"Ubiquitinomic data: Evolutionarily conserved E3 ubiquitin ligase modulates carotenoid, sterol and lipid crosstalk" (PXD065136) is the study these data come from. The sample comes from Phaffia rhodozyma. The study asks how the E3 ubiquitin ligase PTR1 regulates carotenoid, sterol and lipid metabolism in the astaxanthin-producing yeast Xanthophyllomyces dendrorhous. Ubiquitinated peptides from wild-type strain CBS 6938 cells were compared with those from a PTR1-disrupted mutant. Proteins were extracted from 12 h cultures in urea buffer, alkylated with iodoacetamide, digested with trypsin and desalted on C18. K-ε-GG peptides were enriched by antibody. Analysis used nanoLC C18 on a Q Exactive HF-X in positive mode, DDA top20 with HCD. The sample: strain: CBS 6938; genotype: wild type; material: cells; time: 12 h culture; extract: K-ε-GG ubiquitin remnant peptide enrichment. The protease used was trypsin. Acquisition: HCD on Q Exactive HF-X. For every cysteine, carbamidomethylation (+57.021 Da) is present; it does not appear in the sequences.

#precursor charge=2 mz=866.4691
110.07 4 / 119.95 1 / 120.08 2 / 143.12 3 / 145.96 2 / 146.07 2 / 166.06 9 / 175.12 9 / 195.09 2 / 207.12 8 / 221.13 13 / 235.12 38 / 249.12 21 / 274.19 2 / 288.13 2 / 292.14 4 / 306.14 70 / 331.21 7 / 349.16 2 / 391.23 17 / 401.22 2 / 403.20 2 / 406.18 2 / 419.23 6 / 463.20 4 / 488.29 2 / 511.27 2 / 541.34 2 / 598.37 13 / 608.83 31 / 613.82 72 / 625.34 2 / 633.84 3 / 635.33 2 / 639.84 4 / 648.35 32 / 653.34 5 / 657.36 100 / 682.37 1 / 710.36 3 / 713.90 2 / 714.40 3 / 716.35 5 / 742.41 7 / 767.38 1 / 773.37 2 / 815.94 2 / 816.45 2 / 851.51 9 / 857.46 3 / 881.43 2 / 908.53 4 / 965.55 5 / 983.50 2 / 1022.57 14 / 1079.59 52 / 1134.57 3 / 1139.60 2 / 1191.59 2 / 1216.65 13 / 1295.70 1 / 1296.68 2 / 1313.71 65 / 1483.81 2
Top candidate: TFGIPHGGGGPGVGPIGVR
Assignment confidence: confident
Alternatives: nothing close
PTMs: none; Calculated mass: 1730.9216 Da; Precursor mass error: +1.2 ppm; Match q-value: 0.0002; Source protein: Glycine cleavage system P protein (A0A0F7SPZ1); Stretches of unproven order: P11-V13, P15-I16
Explained peaks:
110.07 4 "imm(H)" / 119.95 1 "?" / 120.08 2 "imm(F)" / 143.12 3 "?" / 145.96 2 "?" / 146.07 2 "?" / 166.06 9 "?" / 175.12 9 "y(1)" / 195.09 2 "int HG" / 207.12 8 "int PH-CO" / 221.13 13 "a(2)" / 235.12 38 "int PH" / 249.12 21 "b(2)" / 274.19 2 "y(2)" / 288.13 2 "b(3)-H2O" / 292.14 4 "int PHG" / 306.14 70 "b(3)" / 331.21 7 "y(3)" / 349.16 2 "int PHGG" / 391.23 17 "a(4)" / 401.22 2 "b(4)-H2O" / 403.20 2 "?" / 406.18 2 "int PHGGG" / 419.23 6 "b(4)" / 463.20 4 "int PHGGGG" / 488.29 2 "?" / 511.27 2 "?" / 541.34 2 "y(5)" / 598.37 13 "y(6)" / 608.83 31 "y(14)²⁺" / 613.82 72 "?" / 625.34 2 "a(6)" / 633.84 3 "?" / 635.33 2 "b(6)-H2O" / 639.84 4 "?" / 648.35 32 "?" / 653.34 5 "b(6)" / 657.36 100 "y(15)²⁺" / 682.37 1 "a(7)" / 710.36 3 "b(7)" / 713.90 2 "y(16)²⁺" / 714.40 3 "y(16)²⁺+i" / 716.35 5 "?" / 742.41 7 "y(17)²⁺" / 767.38 1 "b(8)" / 773.37 2 "?" / 815.94 2 "y(18)²⁺" / 816.45 2 "y(18)²⁺+i" / 851.51 9 "y(9)" / 857.46 3 "precursor-H2O²⁺" / 881.43 2 "b(10)" / 908.53 4 "y(10)" / 965.55 5 "y(11)" / 983.50 2 "?" / 1022.57 14 "y(12)" / 1079.59 52 "y(13)" / 1134.57 3 "b(13)" / 1139.60 2 "?" / 1191.59 2 "b(14)" / 1216.65 13 "y(14)" / 1295.70 1 "?" / 1296.68 2 "y(15)-NH3" / 1313.71 65 "y(15)" / 1483.81 2 "y(17)"